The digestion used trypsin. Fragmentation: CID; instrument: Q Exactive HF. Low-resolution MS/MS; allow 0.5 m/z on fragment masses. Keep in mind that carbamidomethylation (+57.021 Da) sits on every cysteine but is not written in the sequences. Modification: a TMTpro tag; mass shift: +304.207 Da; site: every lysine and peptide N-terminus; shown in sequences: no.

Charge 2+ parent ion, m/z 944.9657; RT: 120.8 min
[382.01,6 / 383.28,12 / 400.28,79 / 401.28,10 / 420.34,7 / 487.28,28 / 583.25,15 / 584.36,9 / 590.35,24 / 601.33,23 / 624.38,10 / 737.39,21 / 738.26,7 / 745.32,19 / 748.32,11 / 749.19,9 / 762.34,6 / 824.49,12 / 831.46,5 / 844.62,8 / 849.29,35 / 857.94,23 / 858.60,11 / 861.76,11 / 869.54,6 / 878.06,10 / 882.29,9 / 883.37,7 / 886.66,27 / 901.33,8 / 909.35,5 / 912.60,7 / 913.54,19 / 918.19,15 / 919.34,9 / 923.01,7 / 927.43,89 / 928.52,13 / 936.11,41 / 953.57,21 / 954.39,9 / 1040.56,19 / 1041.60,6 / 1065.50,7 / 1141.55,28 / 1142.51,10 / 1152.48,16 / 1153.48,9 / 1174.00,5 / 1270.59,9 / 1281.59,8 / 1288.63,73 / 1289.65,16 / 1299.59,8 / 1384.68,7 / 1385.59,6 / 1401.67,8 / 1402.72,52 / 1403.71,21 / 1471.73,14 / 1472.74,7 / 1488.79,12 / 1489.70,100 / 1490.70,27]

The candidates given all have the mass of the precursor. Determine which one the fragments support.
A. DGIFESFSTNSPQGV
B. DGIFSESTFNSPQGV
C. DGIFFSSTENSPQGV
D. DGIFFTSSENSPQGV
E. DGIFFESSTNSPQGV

B fits best. b and y ions matched to peaks: 13 for A, 19 for B, 13 for C, 11 for D and 11 for E.

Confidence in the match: 99%
Identified fragments:
- y(4)-NH3+, 383.28
- y(4)+, 400.28
- y(4)+ iso1, 401.28
- b(1)+, 420.34
- y(5)+, 487.28
- y(6)-H2O+, 583.25
- b(3)+, 590.35
- y(6)+, 601.33
- b(4)+, 737.39
- b(4)+ iso1, 738.26
- y(7)+, 748.32
- b(5)+, 824.49
- y(8)-H2O+, 831.46
- y(8)+, 849.29
- parent-H2O++, 936.11
- b(6)+, 953.57
- b(6)+ iso1, 954.39
- b(7)+, 1040.56
- b(7)+ iso1, 1041.60
- y(10)+, 1065.50
- b(8)+, 1141.55
- b(8)+ iso1, 1142.51
- y(11)+, 1152.48
- y(11)+ iso1, 1153.48
- b(9)-H2O+, 1270.59
- y(12)-H2O+, 1281.59
- b(9)+, 1288.63
- b(9)+ iso1, 1289.65
- y(12)+, 1299.59
- b(10)-H2O+, 1384.68
- b(10)+, 1402.72
- b(10)+ iso1, 1403.71
- b(11)-H2O+, 1471.73
- b(11)+, 1489.70
- b(11)+ iso1, 1490.70